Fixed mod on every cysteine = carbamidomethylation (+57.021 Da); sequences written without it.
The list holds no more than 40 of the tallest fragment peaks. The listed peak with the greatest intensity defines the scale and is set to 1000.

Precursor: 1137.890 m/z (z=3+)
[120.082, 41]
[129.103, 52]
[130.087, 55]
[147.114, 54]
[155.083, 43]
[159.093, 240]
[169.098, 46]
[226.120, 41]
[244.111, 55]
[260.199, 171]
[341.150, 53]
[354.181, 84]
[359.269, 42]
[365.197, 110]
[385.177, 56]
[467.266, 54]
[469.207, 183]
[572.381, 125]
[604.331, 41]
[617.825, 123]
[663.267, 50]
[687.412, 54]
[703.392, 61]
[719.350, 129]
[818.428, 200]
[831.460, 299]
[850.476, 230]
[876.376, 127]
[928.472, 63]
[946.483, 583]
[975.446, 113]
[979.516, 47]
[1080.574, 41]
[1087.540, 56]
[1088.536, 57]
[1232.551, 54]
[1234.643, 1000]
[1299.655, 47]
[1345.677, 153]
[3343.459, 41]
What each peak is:
| m/z | ion |
|---|---|
| 120.082 | imm F |
| 129.103 | y1-18 |
| 130.087 | y1-17 |
| 147.114 | y1 |
| 155.083 | int PG |
| 159.093 | imm W |
| 169.098 | int PA |
| 226.120 | int QP |
| 244.111 | int GW |
| 260.199 | y2 |
| 341.150 | b4 |
| 354.181 | int QPAG |
| 359.269 | y3 |
| 365.197 | int QHV |
| 385.177 | int PGTE |
| 467.266 | int PAGLQ |
| 469.207 | int PAGQD |
| 572.381 | y5 |
| 617.825 | y11^2+ |
| 663.267 | int PGTEYD |
| 687.412 | y6 |
| 719.350 | b7 |
| 818.428 | b8 |
| 850.476 | y7 |
| 928.472 | b9-18 |
| 946.483 | b9 |
| 979.516 | y8 |
| 1080.574 | y9 |
| 1234.643 | y11 |
| 1299.655 | b13 |
| 1345.677 | y12-17 |
Best hit: DPAGLQHVQPAGQDFSASGWQPGTEYDNVVLK
Confidence in the match: 0.90
Calculated mass: 3410.6167 Da | Share of listed intensity explained: 83% | Backbone bonds with an ion: 14 of 31 | From protein: Docking protein 2 (DOK2, O60496) | Residues: 377-408 | Residues whose order the peaks leave open: D1-G4, L5-H7, P10-Q13, D14-Q21, P22-G23, N28-V29

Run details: The sample was sourced from Homo sapiens. For digestion, trypsin was used. Ion dissociation was performed by HCD.